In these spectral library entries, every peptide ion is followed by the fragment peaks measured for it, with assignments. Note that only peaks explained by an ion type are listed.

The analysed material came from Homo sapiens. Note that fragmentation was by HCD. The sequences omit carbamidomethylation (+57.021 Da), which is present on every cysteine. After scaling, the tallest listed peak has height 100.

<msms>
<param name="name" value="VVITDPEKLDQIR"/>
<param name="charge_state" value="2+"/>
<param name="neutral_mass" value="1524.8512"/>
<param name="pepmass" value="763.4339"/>
<m_z>102.056 171.149 175.119 185.165 187.144 197.129 199.109 199.144 213.160 215.139 217.082 227.103 242.150 288.204 312.156 312.228 330.166 355.198 386.738 395.266 413.278 416.262 429.233 499.785 510.292 528.302 531.289 557.300 583.309 607.823 644.374 664.365 713.898 714.398 754.429 772.470 901.510 981.538 998.563 1110.606 1113.591 1197.610 1214.641 1327.727</m_z>
<int>2 67 16 7 4 5 5 92 7 10 3 7 6 2 11 12 10 6 2 3 5 23 3 38 3 3 10 8 3 14 13 25 6 6 2 13 7 5 100 2 19 3 29 19</int>
<ann>"immonium E" "a2" "y1" "internal VI-CO" "internal IT-CO" "internal IT-H2O" "internal PE-CO" "b2" "internal VI" "internal IT" "internal TD" "internal PE" "internal QI" "y2" "internal ITD-H2O" "b3" "internal ITD" "internal PEK" "y6++" "b4-H2O" "b4" "y3" "internal VITD" "y8++" "b5-H2O" "b5" "y4" "y9++" "internal PEKLD" "y10++" "y5" "y11++" "y12++" "y12++ iso1" "parent-H2O++" "y6" "y7" "y8-NH3" "y8" "b10" "y9" "y10-NH3" "y10" "y11"</ann>
</msms>
Posterior probability: 99%

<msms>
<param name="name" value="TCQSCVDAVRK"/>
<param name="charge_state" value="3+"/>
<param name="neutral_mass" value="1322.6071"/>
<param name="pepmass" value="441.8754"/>
<m_z>101.071 129.102 130.086 133.043 147.112 234.090 237.162 262.085 303.213 344.208 402.281 467.742 473.317 522.766 523.259 588.344 611.785 687.413 847.437 934.479</m_z>
<int>29 90 44 27 75 11 18 30 12 12 19 21 51 44 63 100 21 22 14 14</int>
<ann>"immonium Q" "y1-H2O" "y1-NH3" "immonium C(cam)" "y1" "a2" "y4++" "b2" "y2" "y6++" "y3" "y8++" "y4" "y9-H2O++" "y9-NH3++" "y5" "y10++" "y6" "y7" "y8"</ann>
</msms>
Posterior probability: 99%

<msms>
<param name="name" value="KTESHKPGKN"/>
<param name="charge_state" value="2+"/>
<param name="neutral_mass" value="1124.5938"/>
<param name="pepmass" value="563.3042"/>
<m_z>84.081 101.108 110.072 133.062 212.141 213.125 283.176 318.180 341.176 353.192 415.231 482.237 543.326 565.274 583.285 680.388 711.376 767.423 896.452 997.510</m_z>
<int>100 13 5 4 3 4 15 3 3 5 40 4 14 5 27 3 17 6 5 13</int>
<ann>"immonium K-NH3" "a1" "immonium H" "y1" "b2-H2O" "b2-NH3" "internal KPG" "y3" "b3-H2O" "internal SHK" "y4" "internal ESHK" "y5" "b5-H2O" "b5" "y6" "b6" "y7" "y8" "y9"</ann>
</msms>
Posterior probability: 99%

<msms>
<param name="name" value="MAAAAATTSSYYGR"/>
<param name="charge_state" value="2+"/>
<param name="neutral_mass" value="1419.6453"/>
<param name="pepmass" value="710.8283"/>
<m_z>115.086 136.075 143.081 175.090 175.119 203.084 214.118 232.139 274.121 285.155 317.164 345.158 388.200 395.202 416.195 459.237 487.232 529.747 558.267 565.265 600.784 645.298 732.329 833.376 916.411 934.424 987.452 1005.461 1058.497 1059.482 1076.498 1147.536 1218.571 1289.613</m_z>
<int>3 7 9 22 5 38 21 6 65 19 10 28 8 8 16 3 6 4 7 4 3 16 31 49 5 88 10 100 8 3 75 38 20 4</int>
<ann>"internal AA-CO" "immonium Y" "internal AA" "a2" "y1" "b2" "internal AAA" "y2" "b3" "internal AAAA" "a4" "b4" "a5" "y3" "b5" "a6" "b6" "y10-H2O++" "y4" "y11-H2O++" "y12-H2O++" "y5" "y6" "y7" "y8-H2O" "y8" "y9-H2O" "y9" "y10-H2O" "y10-NH3" "y10" "y11" "y12" "y13"</ann>
</msms>
Posterior probability: 99%